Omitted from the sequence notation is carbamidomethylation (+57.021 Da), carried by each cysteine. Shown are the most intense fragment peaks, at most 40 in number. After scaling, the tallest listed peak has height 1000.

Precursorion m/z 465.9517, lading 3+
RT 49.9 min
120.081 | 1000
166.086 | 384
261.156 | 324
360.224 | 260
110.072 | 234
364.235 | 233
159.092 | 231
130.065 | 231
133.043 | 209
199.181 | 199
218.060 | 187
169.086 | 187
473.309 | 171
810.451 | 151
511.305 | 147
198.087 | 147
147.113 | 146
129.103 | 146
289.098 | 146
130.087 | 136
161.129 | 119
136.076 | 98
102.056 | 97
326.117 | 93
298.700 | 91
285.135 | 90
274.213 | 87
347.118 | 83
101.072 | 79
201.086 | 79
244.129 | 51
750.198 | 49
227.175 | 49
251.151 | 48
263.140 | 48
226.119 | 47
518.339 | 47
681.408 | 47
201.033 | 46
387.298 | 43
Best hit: LIHFIGEILVNK
Posterior probability: 99%
Other candidates: none in contention
Mods: none
Elemental formula: C67H110N16O16
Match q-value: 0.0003
Observed mass: 1394.833 Da
Matched peaks: 102.056: imm. E, 110.072: imm. H, 120.081: imm. F, 129.103: y_1-18, 130.087: y_1-17, 147.113: y_1, 199.181: a_2, 227.175: b_2, 244.129: y_2-17, 251.151: int(IH), 261.156: y_2, 285.135: int(HF), 360.224: y_3, 364.235: b_3, 473.309: y_4, 511.305: b_4, 681.408: b_6, 810.451: b_7

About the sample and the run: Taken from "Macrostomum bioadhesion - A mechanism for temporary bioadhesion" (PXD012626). This one is from Macrostomum lignano. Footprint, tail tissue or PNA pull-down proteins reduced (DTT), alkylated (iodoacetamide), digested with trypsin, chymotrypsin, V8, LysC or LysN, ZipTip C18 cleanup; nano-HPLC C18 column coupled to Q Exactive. The sample: strain: DV1; material: tail tissue; extract: deglycosylated. enzyme=trypsin. Recorded with HCD fragmentation (instrument: Q Exactive).